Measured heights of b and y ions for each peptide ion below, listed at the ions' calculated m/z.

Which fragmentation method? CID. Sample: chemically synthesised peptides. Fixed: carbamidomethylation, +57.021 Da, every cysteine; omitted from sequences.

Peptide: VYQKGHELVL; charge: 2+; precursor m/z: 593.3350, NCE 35
231.170 4% = y2 / 263.139 7% = b2 / 391.198 6% = b3 / 421.711 3% = b7++ / 462.269 6% = y8++ / 478.253 29% = b8++ /
519.293 6% = b4 / 527.788 100% = b9++ / 543.801 8% = y9++ / 576.314 7% = b5 / 667.377 3% = y6 / 713.373 4% = b6 /
795.472 5% = y7 / 842.416 5% = b7 / 923.531 4% = y8 / 955.500 11% = b8 / 1054.568 1% = b9

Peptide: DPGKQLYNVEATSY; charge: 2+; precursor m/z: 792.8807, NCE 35
269.113 16% = y2 / 270.108 5% = b3 / 370.161 16% = y3 / 398.203 10% = b4 / 401.708 3% = b7++ / 441.198 18% = y4 /
458.730 1% = b8++ / 508.264 10% = b9++ / 526.262 10% = b5 / 570.241 34% = y5 / 572.785 11% = b10++ / 608.304 33% = b11++ /
639.346 58% = b6 / 658.330 4% = y11++ / 658.828 84% = b12++ / 669.309 34% = y6 / 686.841 23% = y12++ / 702.344 70% = b13++ /
735.367 58% = y13++ / 783.352 100% = y7 / 802.409 45% = b7 / 916.452 34% = b8 / 946.415 47% = y8 / 1015.521 92% = b9 /
1059.499 10% = y9 / 1144.563 53% = b10 / 1187.558 10% = y10 / 1215.600 59% = b11 / 1315.653 3% = y11 / 1316.648 38% = b12 /
1372.674 1% = y12

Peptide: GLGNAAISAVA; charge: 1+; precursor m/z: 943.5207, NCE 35
413.214 2% = b5 / 484.251 2% = b6 / 597.336 10% = b7 / 684.367 7% = b8 / 755.405 30% = b9 / 773.415 2% = y9 /
854.473 100% = b10 / 886.499 1% = y10

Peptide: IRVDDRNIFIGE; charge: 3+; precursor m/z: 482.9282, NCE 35
148.060 4% = y1 / 205.082 22% = y2 / 318.166 9% = y3 / 435.233 1% = b7++ / 465.234 8% = y4 / 491.775 21% = b8++ /
565.309 26% = b9++ / 621.851 100% = b10++ / 650.362 44% = b11++

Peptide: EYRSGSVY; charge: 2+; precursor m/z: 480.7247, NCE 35
182.081 100% = y1 / 281.150 11% = y2 / 390.188 11% = b7++ / 449.214 10% = b3 / 512.235 5% = y5 / 668.336 5% = y6 /
680.300 5% = b6 / 779.368 64% = b7

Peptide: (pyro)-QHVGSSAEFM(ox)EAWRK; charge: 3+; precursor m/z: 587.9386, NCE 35
249.098 52% = b2 / 280.669 1% = y4++ / 303.214 2% = y2 / 348.167 21% = b3 / 405.188 8% = b4 / 418.708 2% = y6++ /
463.704 2% = b9++ / 489.293 5% = y3 / 492.220 14% = b5 / 537.221 1% = b10++ / 556.763 4% = y8++ / 560.330 27% = y4 /
579.252 6% = b6 / 592.282 2% = y9++ / 635.798 12% = y10++ / 637.261 1% = b12++ / 650.289 1% = b7 / 679.314 21% = y11++ /
689.373 8% = y5 / 707.825 100% = y12++ / 730.301 1% = b13++ / 757.359 54% = y13++ / 779.332 9% = b8 / 808.352 4% = b14++ /
836.408 3% = y6 / 926.400 3% = b9 / 983.477 3% = y7 / 1112.519 1% = y8

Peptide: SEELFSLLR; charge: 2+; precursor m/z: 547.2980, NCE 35
175.119 5% = y1 / 217.082 28% = b2 / 288.203 18% = y2 / 318.197 2% = y5++ / 346.124 24% = b3 / 401.287 16% = y3 /
439.261 7% = y7++ / 459.209 40% = b4 / 488.319 63% = y4 / 503.782 3% = y8++ / 606.277 25% = b5 / 635.388 100% = y5 /
693.309 10% = b6 / 748.472 38% = y6 / 806.393 7% = b7 / 877.514 66% = y7 / 919.477 7% = b8

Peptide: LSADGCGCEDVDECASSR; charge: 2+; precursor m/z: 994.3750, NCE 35
349.183 15% = y3 / 387.187 6% = b4 / 420.220 10% = y4 / 444.209 1% = b5 / 580.251 36% = y5 / 604.240 4% = b6 /
661.261 4% = b7 / 692.759 4% = y12++ / 709.293 46% = y6 / 772.774 3% = y13++ / 801.285 37% = y14++ / 821.292 4% = b8 /
824.320 100% = y7 / 858.798 22% = y15++ / 894.317 43% = y16++ / 923.389 37% = y8 / 937.833 14% = y17++ / 950.334 15% = b9 /
1038.416 47% = y9 / 1065.361 15% = b10 / 1164.430 18% = b11 / 1167.458 29% = y10 / 1279.457 22% = b12 / 1327.489 15% = y11 /
1384.510 43% = y12 / 1408.499 7% = b13 / 1544.541 7% = y13 / 1568.530 3% = b14 / 1601.562 14% = y14 / 1639.567 5% = b15 /
1716.589 2% = y15 / 1726.599 2% = b16

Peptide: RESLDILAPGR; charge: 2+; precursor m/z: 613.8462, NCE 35
175.119 2% = y1 / 286.151 2% = b2 / 313.703 2% = y6++ / 329.193 10% = y3 / 373.183 38% = b3 / 400.230 7% = y4 /
486.267 8% = b4 / 513.314 10% = y5 / 601.294 83% = b5 / 626.398 100% = y6 / 714.378 13% = b6 / 741.425 5% = y7 /
827.462 11% = b7 / 854.509 3% = y8 / 898.499 36% = b8 / 941.541 10% = y9 / 1052.573 11% = b10 / 1070.584 12% = y10

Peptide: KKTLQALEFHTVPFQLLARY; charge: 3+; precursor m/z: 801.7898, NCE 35
257.197 1% = b2 / 338.182 1% = y2 / 409.219 2% = y3 / 471.329 1% = b4 / 504.287 4% = y8++ / 522.303 3% = y4 /
553.821 1% = y9++ / 598.843 7% = b10++ / 599.388 9% = b5 / 635.388 6% = y5 / 649.367 8% = b11++ / 670.425 2% = b6 /
672.875 4% = y11++ / 698.901 60% = b12++ / 746.409 13% = y12++ / 747.427 8% = b13++ / 763.446 4% = y6 / 783.509 6% = b7 /
867.472 2% = y14++ / 884.991 3% = b15++ / 902.991 5% = y15++ / 910.515 3% = y7 / 912.551 15% = b8 / 941.533 4% = b16++ /
967.020 3% = y16++ / 998.075 4% = b17++ / 1007.567 100% = y8 / 1023.562 6% = y17++ / 1033.594 2% = b18++ / 1059.620 4% = b9 /
1074.086 25% = y18++ / 1106.636 12% = y9 / 1111.644 2% = b19++ / 1138.134 13% = y19++ / 1207.683 11% = y10 / 1344.742 1% = y11 /
1396.795 2% = b12

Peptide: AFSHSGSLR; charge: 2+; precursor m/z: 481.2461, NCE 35
175.119 5% = y1 / 219.113 10% = b2 / 288.203 4% = y2 / 294.132 3% = b6++ / 306.145 4% = b3 / 328.677 44% = y6++ /
372.193 100% = y7++ / 375.235 4% = y3 / 432.257 37% = y4 / 443.204 14% = b4 / 445.728 23% = y8++ / 519.289 72% = y5 /
530.236 13% = b5 / 587.257 1% = b6 / 656.347 25% = y6 / 674.289 1% = b7 / 743.379 46% = y7 / 787.373 4% = b8

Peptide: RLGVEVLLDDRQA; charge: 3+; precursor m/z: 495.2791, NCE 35
218.114 2% = y2 / 302.638 2% = y5++ / 327.214 11% = b3 / 359.180 26% = y6++ / 374.215 5% = y3 / 384.242 100% = b7++ /
415.722 15% = y7++ / 440.784 96% = b8++ / 489.242 9% = y4 / 555.325 12% = b5 / 604.269 100% = y5 / 633.862 29% = b11++ /
654.393 41% = b6 / 697.891 61% = b12++ / 717.353 46% = y6 / 767.477 42% = b7 / 830.437 4% = y7 / 880.561 1% = b8